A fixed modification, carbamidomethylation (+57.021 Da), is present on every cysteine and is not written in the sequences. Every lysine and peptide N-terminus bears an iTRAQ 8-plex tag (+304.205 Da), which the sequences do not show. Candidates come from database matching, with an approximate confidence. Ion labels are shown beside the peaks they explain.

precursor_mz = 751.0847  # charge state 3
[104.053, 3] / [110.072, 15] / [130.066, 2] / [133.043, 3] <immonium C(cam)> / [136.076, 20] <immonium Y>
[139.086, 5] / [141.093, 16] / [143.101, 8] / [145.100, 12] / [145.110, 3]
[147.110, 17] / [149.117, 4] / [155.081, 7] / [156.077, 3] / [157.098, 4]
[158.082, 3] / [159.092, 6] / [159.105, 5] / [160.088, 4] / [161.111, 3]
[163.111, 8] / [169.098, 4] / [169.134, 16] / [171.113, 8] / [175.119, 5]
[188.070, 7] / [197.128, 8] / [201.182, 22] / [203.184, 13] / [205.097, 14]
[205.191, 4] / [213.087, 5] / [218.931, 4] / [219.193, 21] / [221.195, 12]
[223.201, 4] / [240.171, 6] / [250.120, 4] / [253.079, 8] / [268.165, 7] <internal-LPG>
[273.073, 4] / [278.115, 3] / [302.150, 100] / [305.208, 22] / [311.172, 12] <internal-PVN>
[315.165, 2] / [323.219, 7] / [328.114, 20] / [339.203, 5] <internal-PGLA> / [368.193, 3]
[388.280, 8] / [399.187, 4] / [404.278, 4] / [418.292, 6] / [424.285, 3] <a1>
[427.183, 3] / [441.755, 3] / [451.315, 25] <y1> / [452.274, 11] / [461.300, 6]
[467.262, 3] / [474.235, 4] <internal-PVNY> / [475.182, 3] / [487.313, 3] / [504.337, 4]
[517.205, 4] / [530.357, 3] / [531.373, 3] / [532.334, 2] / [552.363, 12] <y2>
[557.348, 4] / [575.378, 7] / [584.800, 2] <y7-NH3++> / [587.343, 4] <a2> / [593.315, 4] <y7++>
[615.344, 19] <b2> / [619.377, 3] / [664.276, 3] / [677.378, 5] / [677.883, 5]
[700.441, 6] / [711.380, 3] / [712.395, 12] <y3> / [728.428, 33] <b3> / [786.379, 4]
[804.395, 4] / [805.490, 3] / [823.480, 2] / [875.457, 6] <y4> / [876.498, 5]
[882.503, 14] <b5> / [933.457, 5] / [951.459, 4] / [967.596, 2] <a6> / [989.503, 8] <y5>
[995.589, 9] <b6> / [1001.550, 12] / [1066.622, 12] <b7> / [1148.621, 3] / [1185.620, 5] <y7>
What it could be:
- FYLPGLAPVNYCTK (0.99)
Modifications: only the fixed ones | Elemental formula: C92[13C]14H163N23[15N]2O26S | Bond coverage: 10 of 13 | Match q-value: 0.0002 | Order not fixed by the main ion series: F1-Y2, P4-G5, P8-V9

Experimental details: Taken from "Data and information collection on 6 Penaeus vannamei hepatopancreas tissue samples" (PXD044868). Material from Penaeus vannamei was analysed. Conditions of this sample: material: hepatopancreas; treatment: white spot syndrome virus infection; time: 12 h post infection. Enzymatic digestion was performed using trypsin. Mass spectrometer used: Q Exactive HF.